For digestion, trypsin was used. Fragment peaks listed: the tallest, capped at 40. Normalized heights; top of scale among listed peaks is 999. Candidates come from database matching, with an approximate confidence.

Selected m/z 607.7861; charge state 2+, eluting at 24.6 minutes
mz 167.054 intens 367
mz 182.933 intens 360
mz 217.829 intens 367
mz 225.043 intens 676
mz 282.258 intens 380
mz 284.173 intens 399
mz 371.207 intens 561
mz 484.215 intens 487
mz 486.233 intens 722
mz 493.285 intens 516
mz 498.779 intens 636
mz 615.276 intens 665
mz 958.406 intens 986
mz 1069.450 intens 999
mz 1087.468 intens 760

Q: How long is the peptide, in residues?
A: 10 residues long.

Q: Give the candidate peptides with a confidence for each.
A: KQEDVEDSHK, 99%

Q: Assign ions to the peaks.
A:
| m/z | ion |
|---|---|
| 284.173 | y2 |
| 371.207 | y3 |
| 486.233 | y4 |
| 615.276 | y5 |
| 958.406 | y8 |
| 1069.450 | y9-NH3 |

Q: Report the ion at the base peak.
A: m/z 1069.450: y9-NH3, the last 9 residues (QEDVEDSHK), charge 1+ after loss of ammonia.

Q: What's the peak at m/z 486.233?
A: m/z 486.233 = y4; the last 4 residues (DSHK), charge 1+.

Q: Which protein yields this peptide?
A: Cell division cycle 5-like protein (CDC5, P92948), residues 813 to 822; number of other genes with the same peptide: 1.